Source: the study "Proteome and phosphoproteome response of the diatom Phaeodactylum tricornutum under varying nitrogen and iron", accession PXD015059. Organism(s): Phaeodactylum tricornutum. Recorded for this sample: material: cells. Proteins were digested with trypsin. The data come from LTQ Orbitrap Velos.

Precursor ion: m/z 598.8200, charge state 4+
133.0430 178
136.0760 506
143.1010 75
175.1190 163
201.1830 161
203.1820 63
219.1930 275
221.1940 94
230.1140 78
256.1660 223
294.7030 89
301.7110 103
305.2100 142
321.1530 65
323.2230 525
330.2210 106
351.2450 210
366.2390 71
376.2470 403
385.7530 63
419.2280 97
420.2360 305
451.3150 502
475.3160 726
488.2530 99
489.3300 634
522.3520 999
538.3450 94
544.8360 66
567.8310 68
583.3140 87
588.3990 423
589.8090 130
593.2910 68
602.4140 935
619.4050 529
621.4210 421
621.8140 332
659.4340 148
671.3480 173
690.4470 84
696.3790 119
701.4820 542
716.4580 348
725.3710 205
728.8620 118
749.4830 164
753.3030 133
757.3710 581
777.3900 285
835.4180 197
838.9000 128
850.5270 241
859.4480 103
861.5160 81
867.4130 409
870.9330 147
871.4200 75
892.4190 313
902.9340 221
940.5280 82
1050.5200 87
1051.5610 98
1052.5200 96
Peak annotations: -
Best match: unidentified
Precursor neutral mass: 2391.251 Da